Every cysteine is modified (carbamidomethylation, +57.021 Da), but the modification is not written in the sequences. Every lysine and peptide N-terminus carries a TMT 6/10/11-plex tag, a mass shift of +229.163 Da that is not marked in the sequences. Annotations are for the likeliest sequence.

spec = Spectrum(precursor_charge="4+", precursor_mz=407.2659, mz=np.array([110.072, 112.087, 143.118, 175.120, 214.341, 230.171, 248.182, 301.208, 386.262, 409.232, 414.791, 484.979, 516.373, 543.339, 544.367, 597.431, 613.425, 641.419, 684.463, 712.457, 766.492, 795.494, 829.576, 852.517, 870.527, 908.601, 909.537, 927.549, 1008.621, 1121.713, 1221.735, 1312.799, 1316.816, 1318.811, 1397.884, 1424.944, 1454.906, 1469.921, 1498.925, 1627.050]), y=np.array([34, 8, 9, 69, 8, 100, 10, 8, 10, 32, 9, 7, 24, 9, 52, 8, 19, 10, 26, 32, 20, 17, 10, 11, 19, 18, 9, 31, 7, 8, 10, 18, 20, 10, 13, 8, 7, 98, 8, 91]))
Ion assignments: H immonium (110.072); R-NH3 immonium (112.087); y1 (175.120); cleaved tag (230.171); b1 (301.208); b4++ (414.791)
Peptide: ALGKHKER
Estimated confidence: fairly high
Competing matches: none in contention
Mods: only the fixed ones
Molecular formula: C64[13C]12H131N18[15N]3O17
Cleavages seen: 3 of 7
Precursor neutral mass: 1625.034 Da

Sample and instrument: The biological source of the sample is Homo sapiens. Experimental condition: strain: iPSC line with NKX2-1 GFP and SFTPC tdTomato reporters; material: iPSC-derived alveolar epithelial type 2 cells; genotype: doxycycline-inducible KRAS G12D in AAVS1; extract: whole proteome; tmt mix: doxycycline vs vehicle. Protease for the digest: trypsin. Data acquired on Q Exactive HF-X. Peaks come from MaxQuant's processed lists, in which most multiply charged fragments are given as 1+.